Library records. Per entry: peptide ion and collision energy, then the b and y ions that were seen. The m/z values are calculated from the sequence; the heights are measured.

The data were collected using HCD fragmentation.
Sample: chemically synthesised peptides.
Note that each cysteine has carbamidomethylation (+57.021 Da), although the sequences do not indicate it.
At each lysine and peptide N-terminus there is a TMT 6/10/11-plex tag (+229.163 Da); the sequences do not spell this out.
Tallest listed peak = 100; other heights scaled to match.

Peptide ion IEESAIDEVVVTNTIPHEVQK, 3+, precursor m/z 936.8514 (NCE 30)
343.254   7% [b1]
376.276   29% [y1]
483.782   36% [y6++]
504.334   14% [y2]
603.403   14% [y3]
732.445   14% [y4]
759.409   14% [b5]
869.504   7% [y5]
872.493   14% [b6]
966.557   100% [y6]
987.520   14% [b7]
1116.562   29% [b8]
1215.631   21% [b9]
1314.699   21% [b10]
1395.779   7% [y10]
1413.767   14% [b11]

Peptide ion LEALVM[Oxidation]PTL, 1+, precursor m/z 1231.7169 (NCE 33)
233.150   1% [y2]
330.202   8% [y3]
343.254   9% [b1]
472.297   23% [b2]
477.238   5% [y4]
543.334   49% [b3]
656.418   89% [b4]
755.486   100% [b5]
902.522   37% [b6]
1100.622   2% [b8]

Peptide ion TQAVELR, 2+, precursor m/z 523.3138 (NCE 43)
175.119   96% [y1]
288.203   100% [y2]
331.218   15% [b1]
417.246   4% [y3]
459.276   32% [b2]
516.314   4% [y4]
530.314   71% [b3]
587.351   7% [y5]
629.382   33% [b4]
715.410   7% [y6]
758.425   29% [b5]

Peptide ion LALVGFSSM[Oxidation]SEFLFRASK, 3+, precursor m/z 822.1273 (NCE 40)
343.254   94% [b1]
345.727   2% [y4++]
376.276   100% [y1]
414.291   98% [b2]
419.261   4% [y5++]
463.308   22% [y2]
475.803   4% [y6++]
527.375   82% [b3]
534.345   35% [y3]
549.337   35% [y7++]
613.858   19% [y8++]
626.444   41% [b4]
657.374   14% [y9++]
683.465   38% [b5]
690.446   3% [y4]
774.408   4% [y11++]
830.534   19% [b6]
837.514   6% [y5]
917.566   13% [b7]
950.598   5% [y6]
1004.598   6% [b8]
1226.709   8% [y8]
1313.741   8% [y9]
1774.929   12% [b14]

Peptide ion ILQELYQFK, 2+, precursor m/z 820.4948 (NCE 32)
343.254   100% [b1]
376.276   57% [y1]
456.338   61% [b2]
523.344   54% [y2]
584.397   45% [b3]
651.403   46% [y3]
713.440   65% [b4]
814.466   62% [y4]
826.524   55% [b5]
927.550   42% [y5]
989.587   37% [b6]
1056.593   33% [y6]
1117.646   33% [b7]
1184.651   41% [y7]
1264.714   18% [b8]
1297.735   65% [y8]

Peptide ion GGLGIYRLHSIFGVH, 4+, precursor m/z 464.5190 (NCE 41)
156.077   100% [y1]
255.145   8% [y2]
287.192   5% [b1]
312.167   9% [y3]
344.213   33% [b2]
399.575   1% [b9+++]
428.586   3% [b10+++]
457.297   14% [b3]
459.235   13% [y4]
473.787   47% [b7++]
514.319   31% [b4]
530.329   12% [b8++]
598.859   11% [b9++]
627.403   9% [b5]
642.375   6% [b10++]
659.351   2% [y6]
698.917   1% [b11++]
699.886   1% [y12++]
772.451   1% [b12++]
790.466   3% [b6]

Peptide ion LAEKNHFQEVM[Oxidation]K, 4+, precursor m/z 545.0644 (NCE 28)
262.159   3% [y2++]
311.693   2% [y3++]
343.254   4% [b1]
376.276   29% [y1]
384.569   33% [b6+++]
414.291   2% [b2]
433.592   18% [b7+++]
450.800   11% [b4++]
476.278   39% [b8+++]
507.821   100% [b5++]
519.293   44% [b9+++]
523.311   31% [y2]
543.334   8% [b3]
545.641   55% [y9+++]
552.315   8% [b10+++]
576.351   96% [b6++]
601.327   2% [b11+++]
622.380   14% [y3]
649.885   19% [b7++]
713.914   10% [b8++]
751.422   14% [y4]
778.435   8% [b9++]
879.481   5% [y5]
1014.635   3% [b5]